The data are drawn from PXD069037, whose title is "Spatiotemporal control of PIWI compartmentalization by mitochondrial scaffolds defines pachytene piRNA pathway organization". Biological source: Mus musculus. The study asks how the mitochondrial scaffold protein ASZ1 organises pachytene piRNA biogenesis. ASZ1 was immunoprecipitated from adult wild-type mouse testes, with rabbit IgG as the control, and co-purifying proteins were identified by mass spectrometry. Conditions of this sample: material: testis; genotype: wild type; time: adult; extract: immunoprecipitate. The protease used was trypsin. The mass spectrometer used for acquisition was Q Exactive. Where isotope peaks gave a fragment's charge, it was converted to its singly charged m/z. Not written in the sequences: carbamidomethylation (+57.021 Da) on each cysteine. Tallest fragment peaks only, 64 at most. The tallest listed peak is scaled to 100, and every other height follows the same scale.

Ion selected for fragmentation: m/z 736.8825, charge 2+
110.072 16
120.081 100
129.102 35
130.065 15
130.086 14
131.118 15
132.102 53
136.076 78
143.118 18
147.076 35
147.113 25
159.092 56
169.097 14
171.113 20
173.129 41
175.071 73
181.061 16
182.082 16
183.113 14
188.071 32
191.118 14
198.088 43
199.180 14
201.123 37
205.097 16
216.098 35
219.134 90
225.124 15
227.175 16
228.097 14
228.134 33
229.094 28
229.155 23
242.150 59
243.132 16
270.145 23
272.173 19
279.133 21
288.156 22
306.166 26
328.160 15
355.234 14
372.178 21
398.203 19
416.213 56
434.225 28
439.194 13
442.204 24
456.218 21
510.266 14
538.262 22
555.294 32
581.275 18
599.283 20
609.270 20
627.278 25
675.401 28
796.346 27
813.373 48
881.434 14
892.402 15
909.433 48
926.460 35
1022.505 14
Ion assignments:
132.102	y_1 +L
219.134	y_2 +S
306.166	y_3 +S
434.225	y_4 +Q
228.134	b_2 +LN
456.218	b_4 +NN
555.294	b_5 +V
813.373	b_7 +EE
926.460	b_8 +L
201.123	y_2-H2O
288.156	y_3-H2O
416.213	y_4-H2O
439.194	b_4-NH3
538.262	b_5-NH3
796.346	b_7-NH3
909.433	b_8-NH3
328.160	internal NNV
355.234	internal LLQ
372.178	internal EEL
442.204	internal NNNV
Assignment: LNNNVEELLQSSL - 99%
Mods: none | Calculated mass: 1471.7518 Da | Mass error: -0.9 ppm | Intensity explained: 36% | Backbone bonds with an ion: 9 of 12 | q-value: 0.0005 | Cleavage: one end was not made by the enzyme